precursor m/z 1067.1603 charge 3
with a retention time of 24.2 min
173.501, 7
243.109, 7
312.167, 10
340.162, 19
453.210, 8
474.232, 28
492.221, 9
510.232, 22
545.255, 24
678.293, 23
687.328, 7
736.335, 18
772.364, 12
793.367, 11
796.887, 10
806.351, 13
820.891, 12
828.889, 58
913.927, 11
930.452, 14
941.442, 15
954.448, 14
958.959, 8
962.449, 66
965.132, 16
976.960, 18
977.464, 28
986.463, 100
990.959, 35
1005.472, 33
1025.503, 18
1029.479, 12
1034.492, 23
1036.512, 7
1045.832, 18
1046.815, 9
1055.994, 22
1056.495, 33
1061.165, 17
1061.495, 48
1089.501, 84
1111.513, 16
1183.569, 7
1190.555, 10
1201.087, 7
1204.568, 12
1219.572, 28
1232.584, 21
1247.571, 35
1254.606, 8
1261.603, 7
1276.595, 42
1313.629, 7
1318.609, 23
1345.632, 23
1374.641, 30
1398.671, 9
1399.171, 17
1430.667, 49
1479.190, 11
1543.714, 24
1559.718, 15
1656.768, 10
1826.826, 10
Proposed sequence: GGAGPP[Oxidation]GPEGGKGP[Oxidation]AGPP[Oxidation]GPP[Oxidation]GAAGTP[Oxidation]GLQGM[Oxidation]P[Oxidation]GER
Confidence in the match: fair
Peak annotations: 1089.501 = y10; 962.449 = y20++; 828.889 = y17++; 1430.667 = y31++; 1061.495 = parent-NH3+++; 1276.595 = b16; 990.959 = y21++; 1247.571 = y12; 1056.495 = b26++ M+1; 1005.472 = b25++; 977.464 = b24++ M+1; 1219.572 = b15; 474.232 = y4; 1543.714 = b19; 545.255 = y10++; 1318.609 = y13; 1345.632 = y29++; 678.293 = y6; 1055.994 = b26++; 510.232 = b7; 1232.584 = y27++; 340.162 = b5; 1025.503 = y10-CH4SO; 736.335 = b9; 976.960 = b24++; 1045.832 = parent-CH4SO+++; 1399.171 = y31-CH4SO++ M+1; 1061.165 = parent-H2O+++; 1111.513 = y24++; 941.442 = b23++; 1559.718 = y16; 930.452 = y20-CH4SO++; 806.351 = y7; 772.364 = b19++; 820.891 = b20++; 1479.190 = y32++; 913.927 = y19++; 312.167 = a5; 1656.768 = y17; 796.887 = y17-CH4SO++; 1190.555 = y11; 1826.826 = y19; 1398.671 = y31-CH4SO++; 492.221 = b7-H2O; 453.210 = b6; 958.959 = y21-CH4SO++; 1254.606 = y13-CH4SO; 687.328 = b17++; 243.109 = b4; 1183.569 = y12-CH4SO; 1313.629 = y29-CH4SO++; 1261.603 = b30++

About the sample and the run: The sample derives from Sus scrofa. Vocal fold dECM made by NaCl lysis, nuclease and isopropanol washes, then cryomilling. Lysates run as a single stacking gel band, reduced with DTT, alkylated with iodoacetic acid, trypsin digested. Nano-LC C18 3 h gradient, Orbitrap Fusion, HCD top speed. Recorded for this sample: material: small intestinal submucosa; treatment: decellularized (commercial). The proteins had been digested by trypsin. Source instrument: Orbitrap Fusion.